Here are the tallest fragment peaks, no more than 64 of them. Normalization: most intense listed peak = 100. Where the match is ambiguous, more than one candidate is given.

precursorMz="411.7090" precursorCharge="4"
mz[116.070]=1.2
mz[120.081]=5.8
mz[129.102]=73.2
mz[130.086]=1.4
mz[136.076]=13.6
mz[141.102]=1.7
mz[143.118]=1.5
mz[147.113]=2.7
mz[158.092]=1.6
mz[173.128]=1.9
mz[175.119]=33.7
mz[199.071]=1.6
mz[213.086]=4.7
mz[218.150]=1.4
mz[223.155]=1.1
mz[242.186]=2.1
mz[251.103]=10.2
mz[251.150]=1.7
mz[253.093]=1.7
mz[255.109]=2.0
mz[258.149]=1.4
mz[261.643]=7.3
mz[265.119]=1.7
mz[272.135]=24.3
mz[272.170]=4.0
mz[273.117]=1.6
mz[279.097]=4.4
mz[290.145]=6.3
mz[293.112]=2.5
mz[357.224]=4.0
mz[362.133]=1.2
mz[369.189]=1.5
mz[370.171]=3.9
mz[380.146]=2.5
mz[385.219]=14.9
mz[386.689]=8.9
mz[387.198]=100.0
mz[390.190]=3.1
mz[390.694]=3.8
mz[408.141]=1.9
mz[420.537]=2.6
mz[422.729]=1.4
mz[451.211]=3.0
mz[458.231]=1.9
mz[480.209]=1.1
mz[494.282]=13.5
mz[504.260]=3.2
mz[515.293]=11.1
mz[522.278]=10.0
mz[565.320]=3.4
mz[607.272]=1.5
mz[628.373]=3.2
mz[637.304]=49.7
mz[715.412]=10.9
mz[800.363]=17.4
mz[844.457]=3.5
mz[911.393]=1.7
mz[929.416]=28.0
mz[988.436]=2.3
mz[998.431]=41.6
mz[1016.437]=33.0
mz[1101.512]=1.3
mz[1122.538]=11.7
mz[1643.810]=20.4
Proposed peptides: {"RDLHDYESLKPDR": "99%"}
Mods: none
Formula: C70H110N22O24
Calculated monoisotopic mass: 1642.8063 Da
Error: +0.3 ppm
Backbone bonds with an ion: 11 of 12
Termini: one end was not made by the enzyme
Peak labels:
mz[116.070]=1.2 none
mz[120.081]=5.8 none
mz[129.102]=73.2 none
mz[130.086]=1.4 none
mz[136.076]=13.6 imm(Y)
mz[141.102]=1.7 none
mz[143.118]=1.5 none
mz[147.113]=2.7 none
mz[158.092]=1.6 y1-NH3
mz[173.128]=1.9 none
mz[175.119]=33.7 y1
mz[199.071]=1.6 none
mz[213.086]=4.7 internal PD
mz[218.150]=1.4 none
mz[223.155]=1.1 internal LH-CO
mz[242.186]=2.1 internal LK
mz[251.103]=10.2 internal DY-CO
mz[251.150]=1.7 internal LH
mz[253.093]=1.7 internal HD
mz[255.109]=2.0 b2-NH3
mz[258.149]=1.4 y4++
mz[261.643]=7.3 b4++
mz[265.119]=1.7 internal YE-CO
mz[272.135]=24.3 b2
mz[272.170]=4.0 none
mz[273.117]=1.6 y2-NH3
mz[279.097]=4.4 internal DY
mz[290.145]=6.3 y2
mz[293.112]=2.5 internal YE
mz[357.224]=4.0 a3
mz[362.133]=1.2 internal YES-H2O
mz[369.189]=1.5 y3-H2O
mz[370.171]=3.9 y3-NH3
mz[380.146]=2.5 internal YES
mz[385.219]=14.9 b3
mz[386.689]=8.9 none
mz[387.198]=100.0 y3
mz[390.190]=3.1 none
mz[390.694]=3.8 none
mz[408.141]=1.9 internal DYE
mz[420.537]=2.6 y10+++
mz[422.729]=1.4 y7++
mz[451.211]=3.0 none
mz[458.231]=1.9 y11+++
mz[480.209]=1.1 none
mz[494.282]=13.5 a4
mz[504.260]=3.2 y8++
mz[515.293]=11.1 y4
mz[522.278]=10.0 b4
mz[565.320]=3.4 none
mz[607.272]=1.5 none
mz[628.373]=3.2 y5
mz[637.304]=49.7 b5
mz[715.412]=10.9 y6
mz[800.363]=17.4 b6
mz[844.457]=3.5 y7
mz[911.393]=1.7 b7-H2O
mz[929.416]=28.0 b7
mz[988.436]=2.3 none
mz[998.431]=41.6 b8-H2O
mz[1016.437]=33.0 b8
mz[1101.512]=1.3 none
mz[1122.538]=11.7 y9
mz[1643.810]=20.4 precursor

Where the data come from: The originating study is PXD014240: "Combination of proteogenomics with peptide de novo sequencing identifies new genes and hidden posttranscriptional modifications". This sample is of Sordaria macrospora origin. Experimental condition: strain: R19027 (wild type); genotype: wild type; genome: PRJNA391581; material: mycelium; time: 7 days; medium: BMM liquid medium; method: trypsin digestion, pH 8. The proteins had been digested by trypsin.